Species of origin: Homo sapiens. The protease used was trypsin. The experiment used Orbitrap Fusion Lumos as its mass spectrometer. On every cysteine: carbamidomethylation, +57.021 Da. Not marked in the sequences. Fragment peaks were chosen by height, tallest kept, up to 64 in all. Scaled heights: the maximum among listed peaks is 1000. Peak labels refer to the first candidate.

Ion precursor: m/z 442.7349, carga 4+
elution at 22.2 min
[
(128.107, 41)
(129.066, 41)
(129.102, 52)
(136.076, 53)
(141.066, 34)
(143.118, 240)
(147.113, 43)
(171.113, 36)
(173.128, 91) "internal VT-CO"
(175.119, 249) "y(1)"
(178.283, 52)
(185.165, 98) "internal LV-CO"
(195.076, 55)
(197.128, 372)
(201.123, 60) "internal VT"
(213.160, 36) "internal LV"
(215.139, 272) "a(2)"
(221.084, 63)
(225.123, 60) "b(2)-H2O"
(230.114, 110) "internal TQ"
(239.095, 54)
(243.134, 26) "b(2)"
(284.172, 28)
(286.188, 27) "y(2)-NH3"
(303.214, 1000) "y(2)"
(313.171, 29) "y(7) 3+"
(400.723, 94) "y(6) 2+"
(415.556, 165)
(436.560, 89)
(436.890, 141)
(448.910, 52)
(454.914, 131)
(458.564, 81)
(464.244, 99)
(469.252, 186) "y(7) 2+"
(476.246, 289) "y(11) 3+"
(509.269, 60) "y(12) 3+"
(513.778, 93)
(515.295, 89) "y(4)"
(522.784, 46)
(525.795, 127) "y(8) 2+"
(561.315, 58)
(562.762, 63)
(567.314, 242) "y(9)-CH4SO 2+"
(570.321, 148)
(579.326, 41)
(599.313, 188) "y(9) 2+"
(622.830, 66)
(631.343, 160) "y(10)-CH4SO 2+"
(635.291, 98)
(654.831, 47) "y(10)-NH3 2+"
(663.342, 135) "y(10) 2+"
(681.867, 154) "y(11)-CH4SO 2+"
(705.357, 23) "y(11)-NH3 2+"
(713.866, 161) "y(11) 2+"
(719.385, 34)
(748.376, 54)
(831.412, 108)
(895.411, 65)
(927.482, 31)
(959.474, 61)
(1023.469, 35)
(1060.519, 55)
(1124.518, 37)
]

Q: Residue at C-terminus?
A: Arginine, symbol R.

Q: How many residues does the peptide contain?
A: 14 residues long.

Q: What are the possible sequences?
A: ELVTQM[Oxidation]IHREPDKR
Probability correct: 99%
Competing matches: nothing close

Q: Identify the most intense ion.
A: The ion observed at m/z 303.214 is y(2). It represents the last 2 residues (KR), charge 1+.

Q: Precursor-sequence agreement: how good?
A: Compared with the calculated m/z (442.7347), the error amounts to +0.4 ppm.